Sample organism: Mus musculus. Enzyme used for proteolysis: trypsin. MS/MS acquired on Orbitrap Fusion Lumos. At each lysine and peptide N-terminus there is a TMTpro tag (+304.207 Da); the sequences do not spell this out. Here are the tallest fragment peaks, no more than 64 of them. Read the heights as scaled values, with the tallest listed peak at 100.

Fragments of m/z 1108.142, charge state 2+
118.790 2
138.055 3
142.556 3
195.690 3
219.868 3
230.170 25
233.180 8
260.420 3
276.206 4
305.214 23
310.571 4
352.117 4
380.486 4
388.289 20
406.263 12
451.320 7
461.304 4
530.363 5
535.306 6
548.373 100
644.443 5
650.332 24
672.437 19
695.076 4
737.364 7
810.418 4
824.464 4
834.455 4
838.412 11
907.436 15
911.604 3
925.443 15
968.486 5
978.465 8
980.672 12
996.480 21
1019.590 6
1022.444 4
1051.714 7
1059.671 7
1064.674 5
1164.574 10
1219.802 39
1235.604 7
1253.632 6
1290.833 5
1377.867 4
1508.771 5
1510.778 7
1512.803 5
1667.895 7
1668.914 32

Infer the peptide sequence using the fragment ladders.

At charge 2+, a precursor m/z of 1108.142 gives a neutral mass of 2214.269 Da.

From the C-terminus, the y series, with water plus one proton (19.018) as its origin:
y1 451.320: +432.302 = K(+304.21)
y2 548.373: +97.053 = P
y3 980.672: +432.299 = K(+304.21)
y4 1051.714: +71.042 = A
y6 1219.802: +168.088 = a gap that may be A + P (this step gives no order)
y7 1290.833: +71.031 = A
y8 1377.867: +87.034 = S
MH+ minus the last y ion: 837.41 = an open gap

b ladder from the N-terminus, baseline proton = 1.007:
b1 406.263: +405.256 = T with the terminal +304.21
b2 535.306: +129.043 = E
b3 650.332: +115.026 = maybe D
b4 737.364: +87.032 = S
b5 838.412: +101.048 = T
b6 925.443: +87.031 = S
b7 996.480: +71.037 = A
b9 1164.574: +168.094 = a gap that may be A + P (this step gives no order)
b10 1235.604: +71.030 = A
b11 1667.895: +432.291 = K(+304.21)
The last b ion falls 529.37 short of MH+ minus water, which corresponds to a gap that may be K(+304.21) + P (this step gives no order)

Combined: TE[gap 115.026]STSA[gap 168.094]AKPK. These steps give only the mass of each gap.

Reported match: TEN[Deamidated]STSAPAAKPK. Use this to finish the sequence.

The gap of 115.026 is N[Deamidated], calculated 115.027.
The gap of 168.094 is PA, calculated 168.090.
The peptide's calculated mass is 2214.268 Da.

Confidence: 99%
Assigned peaks: y2 (548.373); y6 (1219.802); b3 (650.332); intact tag (305.214); b7 (996.480); internal PAAK (672.437); b6 (925.443); b6-H2O (907.436); b1 (406.263); y3 (980.672); b5 (838.412); b9 (1164.574); b7-H2O (978.465); y1 (451.320); y4 (1051.714); b4 (737.364); b11 (1667.895); b10 (1235.604); b2 (535.306); a7 (968.486); y2-H2O (530.363); y7 (1290.833); b11^2+ (834.455); a5 (810.418); y8 (1377.867)